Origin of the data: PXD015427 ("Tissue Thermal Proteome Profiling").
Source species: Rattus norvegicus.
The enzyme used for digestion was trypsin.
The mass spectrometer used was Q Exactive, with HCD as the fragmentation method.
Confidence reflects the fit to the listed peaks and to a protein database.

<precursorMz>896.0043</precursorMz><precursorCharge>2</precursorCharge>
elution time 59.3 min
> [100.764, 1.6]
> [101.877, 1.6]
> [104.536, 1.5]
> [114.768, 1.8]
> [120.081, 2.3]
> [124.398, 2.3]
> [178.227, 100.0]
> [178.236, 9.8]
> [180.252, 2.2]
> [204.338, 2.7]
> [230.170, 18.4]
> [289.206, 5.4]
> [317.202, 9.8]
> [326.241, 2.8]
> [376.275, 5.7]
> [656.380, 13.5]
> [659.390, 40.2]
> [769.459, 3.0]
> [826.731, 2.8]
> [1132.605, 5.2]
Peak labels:
120.08 → imm F
230.17 → intact tag
289.21 → a1+
317.20 → b1+
376.28 → y1+
656.38 → b4+
659.39 → y4+
769.46 → b5+
1132.61 → b8+
What it could be:
* [+229.1629]-SPLELFTDPGEK[+229.1629] - probable
Modifications: a TMT 6/10/11-plex tag on the N-terminus and a TMT 6/10/11-plex tag on K12
Chemical formula: C76[13C]8H133N15[15N]2O25
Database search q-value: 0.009
Species: Rattus norvegicus
Measured neutral mass: 1789.994 Da
Order not fixed by the main ion series: P2-E4, F6-D8, P9-E11